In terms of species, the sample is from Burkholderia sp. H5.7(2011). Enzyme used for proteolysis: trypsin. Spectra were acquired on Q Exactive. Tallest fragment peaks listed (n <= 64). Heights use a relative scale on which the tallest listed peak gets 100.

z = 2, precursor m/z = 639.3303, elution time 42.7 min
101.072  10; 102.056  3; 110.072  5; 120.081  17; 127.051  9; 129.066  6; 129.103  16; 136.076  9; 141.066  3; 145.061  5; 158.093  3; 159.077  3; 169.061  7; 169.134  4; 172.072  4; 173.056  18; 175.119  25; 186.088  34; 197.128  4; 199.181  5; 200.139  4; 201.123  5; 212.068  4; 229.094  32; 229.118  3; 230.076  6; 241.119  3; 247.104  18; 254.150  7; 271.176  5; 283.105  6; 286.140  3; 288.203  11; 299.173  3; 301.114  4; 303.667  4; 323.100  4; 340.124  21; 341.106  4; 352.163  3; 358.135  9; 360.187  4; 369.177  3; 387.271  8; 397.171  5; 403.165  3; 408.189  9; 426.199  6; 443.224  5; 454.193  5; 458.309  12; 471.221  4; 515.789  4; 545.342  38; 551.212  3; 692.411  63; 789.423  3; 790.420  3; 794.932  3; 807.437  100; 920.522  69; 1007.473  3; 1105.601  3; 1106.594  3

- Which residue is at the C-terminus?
  Residue: arginine (R).

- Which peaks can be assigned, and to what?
  y(1) 175.119; y(2) 288.203; y(3) 387.271; y(4) 458.309; y(5) 545.342; y(6) 692.411; y(7) 807.437; y(8) 920.522; y(10) 1105.601; b(2) 173.056; b(3) 230.076; b(4) 358.135; b(5) 471.221; y(1)-NH3 158.093; y(2)-NH3 271.176; y(7)-H2O 789.423; y(9)-H2O^2 515.789; b(3)-H2O 212.068; b(4)-H2O 340.124; b(4)-NH3 341.106; b(5)-NH3 454.193; a(2) 145.061; a(5) 443.224; int. SA-H2O 141.066; int. SA 159.077; int. GQ 186.088; int. LD-CO 201.123; int. LD 229.118; int. GQL 299.173; int. DGQ 301.114; imm(Q) 101.072; imm(F) 120.081; y(7)-H2O iso1 790.420

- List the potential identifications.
  GDGQLDFSAVIR (prob. 99%)

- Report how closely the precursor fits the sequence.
  A theoretical m/z of 639.3279 puts the error at +3.8 ppm.